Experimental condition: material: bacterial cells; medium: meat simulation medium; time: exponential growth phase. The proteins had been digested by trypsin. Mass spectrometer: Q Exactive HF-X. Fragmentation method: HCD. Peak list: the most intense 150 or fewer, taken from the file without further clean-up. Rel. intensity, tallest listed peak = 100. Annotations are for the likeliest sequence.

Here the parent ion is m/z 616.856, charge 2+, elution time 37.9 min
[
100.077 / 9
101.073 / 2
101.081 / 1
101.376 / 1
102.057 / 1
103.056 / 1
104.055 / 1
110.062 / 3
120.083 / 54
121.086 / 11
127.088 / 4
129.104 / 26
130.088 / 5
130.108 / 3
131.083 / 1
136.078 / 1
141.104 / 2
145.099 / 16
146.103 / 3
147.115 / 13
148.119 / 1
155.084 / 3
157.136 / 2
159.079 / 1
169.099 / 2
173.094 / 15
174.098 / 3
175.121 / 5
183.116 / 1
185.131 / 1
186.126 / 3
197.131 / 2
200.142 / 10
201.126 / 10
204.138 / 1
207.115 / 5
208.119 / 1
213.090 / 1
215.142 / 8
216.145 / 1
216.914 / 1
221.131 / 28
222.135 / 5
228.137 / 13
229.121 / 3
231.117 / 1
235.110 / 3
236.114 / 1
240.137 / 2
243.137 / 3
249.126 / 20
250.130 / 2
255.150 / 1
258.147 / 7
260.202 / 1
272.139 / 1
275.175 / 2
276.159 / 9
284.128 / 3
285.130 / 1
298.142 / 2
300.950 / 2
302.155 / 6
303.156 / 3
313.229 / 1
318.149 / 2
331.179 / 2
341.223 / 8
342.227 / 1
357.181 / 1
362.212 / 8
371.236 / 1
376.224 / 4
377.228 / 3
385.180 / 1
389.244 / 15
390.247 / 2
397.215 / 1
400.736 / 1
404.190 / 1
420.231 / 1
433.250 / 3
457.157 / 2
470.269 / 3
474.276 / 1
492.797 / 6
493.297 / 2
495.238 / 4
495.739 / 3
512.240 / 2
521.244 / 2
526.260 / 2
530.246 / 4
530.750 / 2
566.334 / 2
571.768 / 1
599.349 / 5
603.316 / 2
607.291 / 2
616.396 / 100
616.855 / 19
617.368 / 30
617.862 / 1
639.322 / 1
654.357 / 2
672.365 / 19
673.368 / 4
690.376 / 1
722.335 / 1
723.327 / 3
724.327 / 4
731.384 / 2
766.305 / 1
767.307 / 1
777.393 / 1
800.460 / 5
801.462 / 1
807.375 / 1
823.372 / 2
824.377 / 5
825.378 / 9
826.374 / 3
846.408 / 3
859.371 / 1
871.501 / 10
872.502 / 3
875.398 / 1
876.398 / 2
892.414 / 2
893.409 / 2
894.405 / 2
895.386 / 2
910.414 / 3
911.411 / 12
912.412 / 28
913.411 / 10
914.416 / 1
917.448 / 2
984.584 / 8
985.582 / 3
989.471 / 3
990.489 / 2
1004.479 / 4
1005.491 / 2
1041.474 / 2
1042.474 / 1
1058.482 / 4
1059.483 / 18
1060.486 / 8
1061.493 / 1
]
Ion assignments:
147.115	y1 +K
276.159	y2 +E
389.244	y3 +I
672.365	y6 +PGE
800.460	y7 +K
400.736	y7²⁺
871.501	y8 +A
984.584	y9 +L
492.797	y9²⁺
566.334	y10²⁺ +F
249.126	b2 +TF
362.212	b3 +L
433.250	b4 +A
129.104	y1-H2O
130.088	y1-NH3
258.147	y2-H2O
371.236	y3-H2O
654.357	y6-H2O
231.117	b2-H2O
470.269	b9-H2O²⁺
221.131	a2
616.855	prec²⁺
284.128	internal PGE
313.229	internal LAK
397.215	internal PGEI
526.260	internal PGEIE
102.057	imm(E)
120.083	imm(F)
121.086	imm(F)+i
130.108	y1-H2O+i
148.119	y1+i
222.135	a2+i
250.130	b2+i
285.130	internal PGE+i
390.247	y3+i
493.297	y9²⁺+i
673.368	y6+i
801.462	y7+i
872.502	y8+i
985.582	y9+i
Peptide candidates: {"TFLAKPGEIEK": "99%"}
Modifications: none
Share of listed intensity explained: 38%
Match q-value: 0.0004
Specificity: one end was not made by the enzyme